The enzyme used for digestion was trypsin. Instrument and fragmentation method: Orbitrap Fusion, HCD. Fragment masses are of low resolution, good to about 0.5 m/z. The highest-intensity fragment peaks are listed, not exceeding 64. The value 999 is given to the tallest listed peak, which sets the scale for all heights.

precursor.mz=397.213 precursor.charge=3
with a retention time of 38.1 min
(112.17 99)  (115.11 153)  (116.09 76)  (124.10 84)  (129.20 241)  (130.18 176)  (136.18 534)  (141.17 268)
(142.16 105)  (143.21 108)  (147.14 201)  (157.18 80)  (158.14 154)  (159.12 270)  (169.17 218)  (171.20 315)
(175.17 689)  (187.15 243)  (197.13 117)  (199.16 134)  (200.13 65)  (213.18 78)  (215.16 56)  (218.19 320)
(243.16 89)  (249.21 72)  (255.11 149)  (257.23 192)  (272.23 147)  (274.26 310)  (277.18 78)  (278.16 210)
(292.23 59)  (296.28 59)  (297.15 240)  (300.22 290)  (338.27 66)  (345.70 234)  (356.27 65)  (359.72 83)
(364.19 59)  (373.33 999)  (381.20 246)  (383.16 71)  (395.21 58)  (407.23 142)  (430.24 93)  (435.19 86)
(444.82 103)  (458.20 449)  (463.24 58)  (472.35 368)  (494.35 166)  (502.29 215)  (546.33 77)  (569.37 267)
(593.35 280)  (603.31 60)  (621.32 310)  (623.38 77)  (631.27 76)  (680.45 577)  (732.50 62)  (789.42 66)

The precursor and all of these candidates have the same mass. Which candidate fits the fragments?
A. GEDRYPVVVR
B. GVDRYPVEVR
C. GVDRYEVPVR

Option A.

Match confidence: 99%
Ion assignments:
- 175.17: y1
- 274.26: y2
- 373.33: y3
- 472.35: y4
- 569.37: y5
- 732.50: y6
- 444.82: y7++
- 502.29: y8++
- 187.15: b2
- 458.20: b4
- 621.32: b5
- 359.72: b6++
- 157.18: y1-H2O
- 158.14: y1-NH3
- 257.23: y2-NH3
- 356.27: y3-NH3
- 169.17: b2-H2O
- 603.31: b5-H2O
- 159.12: a2
- 430.24: a4
- 136.18: immonium Y